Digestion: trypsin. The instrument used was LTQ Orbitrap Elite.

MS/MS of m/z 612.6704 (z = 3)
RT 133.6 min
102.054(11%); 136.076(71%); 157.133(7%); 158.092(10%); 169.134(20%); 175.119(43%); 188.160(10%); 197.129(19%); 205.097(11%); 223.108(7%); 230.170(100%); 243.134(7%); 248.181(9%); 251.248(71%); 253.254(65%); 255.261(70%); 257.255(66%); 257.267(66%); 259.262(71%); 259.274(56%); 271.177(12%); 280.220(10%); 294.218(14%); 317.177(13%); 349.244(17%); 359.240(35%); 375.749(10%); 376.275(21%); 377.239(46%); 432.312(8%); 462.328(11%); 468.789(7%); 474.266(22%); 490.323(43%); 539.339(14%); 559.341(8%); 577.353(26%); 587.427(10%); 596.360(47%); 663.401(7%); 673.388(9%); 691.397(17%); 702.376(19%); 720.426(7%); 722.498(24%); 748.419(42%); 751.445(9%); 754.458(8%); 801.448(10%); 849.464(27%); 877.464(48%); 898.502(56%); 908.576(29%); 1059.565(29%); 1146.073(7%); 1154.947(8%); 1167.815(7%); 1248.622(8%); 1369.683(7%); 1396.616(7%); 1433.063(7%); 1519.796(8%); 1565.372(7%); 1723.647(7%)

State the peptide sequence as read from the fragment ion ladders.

At charge 3+, a precursor m/z of 612.6704 gives a neutral mass of 1834.989 Da.

y series, read from the C-terminus, beginning at water plus a proton (19.018):
y1 376.275: +357.257 = K(+229.16)
y2 539.339: +163.064 = Y
y3 596.360: +57.021 = G
Step from the final y ion to the whole peptide (MH+): 1239.64 = a gap, left open

Beginning at a proton (1.007), read the b ions from the N-terminus:
b1 377.239: +376.232 = F with the terminal +229.16
b2 490.323: +113.084 = L/I
b3 577.353: +87.030 = S
b4 691.397: +114.044 = N
b5 748.419: +57.022 = G
b6 877.464: +129.045 = E

Between the cleavages of b 877.464 and y 596.360, by the precursor mass: 363.18 = a gap, left open

Putting the steps together: [TMT6plex]-FLSNGE{363.18}GYK[TMT6plex]. This is not a full sequence. Each L may be isoleucine.

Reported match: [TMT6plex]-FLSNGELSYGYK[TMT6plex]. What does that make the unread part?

363.18 Da is LSY, whose residues add up to 363.179.
Total: 1834.987 Da calculated, 1834.989 Da from the precursor.

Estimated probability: 99%
Annotation: 102.054 = E immonium, 136.076 = Y immonium, 230.170 = intact tag, 349.244 = a1, 376.275 = y1, 377.239 = b1, 462.328 = a2, 490.323 = b2, 539.339 = y2, 559.341 = b3-H2O, 577.353 = b3, 596.360 = y3, 663.401 = a4, 673.388 = b4-H2O, 691.397 = b4, 720.426 = a5, 748.419 = b5, 849.464 = a6, 877.464 = b6, 1059.565 = b8-H2O